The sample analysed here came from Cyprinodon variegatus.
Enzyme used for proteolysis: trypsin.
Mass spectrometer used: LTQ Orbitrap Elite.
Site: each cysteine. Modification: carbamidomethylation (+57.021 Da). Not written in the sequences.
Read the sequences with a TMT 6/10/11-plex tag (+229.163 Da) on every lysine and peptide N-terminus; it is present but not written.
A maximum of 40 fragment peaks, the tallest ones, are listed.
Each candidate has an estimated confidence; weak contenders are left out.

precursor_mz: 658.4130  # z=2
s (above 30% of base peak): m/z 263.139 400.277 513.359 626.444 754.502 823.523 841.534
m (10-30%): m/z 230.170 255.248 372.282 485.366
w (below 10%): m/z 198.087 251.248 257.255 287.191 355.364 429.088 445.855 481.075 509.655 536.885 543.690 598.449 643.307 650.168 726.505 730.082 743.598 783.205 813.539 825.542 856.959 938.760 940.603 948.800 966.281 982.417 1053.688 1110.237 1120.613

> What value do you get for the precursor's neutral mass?
The expression (m/z − 1.00728) × 2 evaluates to 1314.811 Da.

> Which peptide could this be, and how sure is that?
1. GIIIQSVLPF, probability 99%

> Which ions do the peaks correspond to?
230.17 cleaved tag | 263.14 y(2) | 287.19 b(1) | 372.28 a(2) | 400.28 b(2) | 485.37 a(3) | 513.36 b(3) | 598.45 a(4) | 626.44 b(4) | 726.51 a(5) | 754.50 b(5) | 813.54 a(6) | 823.52 b(6)-H2O | 841.53 b(6) | 940.60 b(7) | 1053.69 b(8)

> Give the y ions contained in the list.
y2.

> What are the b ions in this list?
b1, b2, b3, b4, b5, b6, b7 and b8.

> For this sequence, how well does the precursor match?
Expected m/z 658.4130; deviation 0.0 ppm.